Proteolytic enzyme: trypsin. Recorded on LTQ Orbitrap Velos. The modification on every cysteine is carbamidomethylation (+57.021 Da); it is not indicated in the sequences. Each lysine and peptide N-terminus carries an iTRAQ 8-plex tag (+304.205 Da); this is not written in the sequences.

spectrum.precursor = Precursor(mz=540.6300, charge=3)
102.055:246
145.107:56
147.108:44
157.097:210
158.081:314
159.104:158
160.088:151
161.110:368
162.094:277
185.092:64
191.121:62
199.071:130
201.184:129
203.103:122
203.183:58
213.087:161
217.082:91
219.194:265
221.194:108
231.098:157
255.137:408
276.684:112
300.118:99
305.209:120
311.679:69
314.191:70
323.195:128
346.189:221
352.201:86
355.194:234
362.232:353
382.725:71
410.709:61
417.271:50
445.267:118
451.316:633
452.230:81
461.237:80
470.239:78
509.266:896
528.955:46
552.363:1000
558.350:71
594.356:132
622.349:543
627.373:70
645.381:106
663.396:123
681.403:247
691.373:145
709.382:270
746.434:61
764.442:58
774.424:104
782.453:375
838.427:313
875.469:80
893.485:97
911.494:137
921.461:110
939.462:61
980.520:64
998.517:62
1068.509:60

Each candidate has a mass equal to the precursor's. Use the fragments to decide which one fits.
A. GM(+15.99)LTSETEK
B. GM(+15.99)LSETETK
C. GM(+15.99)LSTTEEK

Final answer: B, GM(+15.99)LSETETK. Looking at matched b and y ions, we get 7 for A, 14 for B and 7 for C.

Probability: 99%
Interpreted peaks: 102.055 is imm E, 199.071 is int SE-H2O, 203.103 is int ET-CO, 213.087 is int ET-H2O, 217.082 is int SE, 231.098 is int ET, 276.684 is y2++, 305.209 is intact tag, 362.232 is b1, 382.725 is y4-H2O++, 445.267 is b2-CH4SO, 451.316 is y1, 509.266 is b2, 552.363 is y2, 558.350 is b3-CH4SO, 594.356 is a3, 622.349 is b3, 645.381 is b4-CH4SO, 663.396 is y3-H2O, 681.403 is y3, 691.373 is b4-H2O, 709.382 is b4, 764.442 is y4-H2O, 774.424 is b5-CH4SO, 782.453 is y4, 838.427 is b5, 875.469 is b6-CH4SO, 893.485 is y5-H2O, 911.494 is y5, 921.461 is b6-H2O, 939.462 is b6, 980.520 is y6-H2O, 998.517 is y6, 1068.509 is b7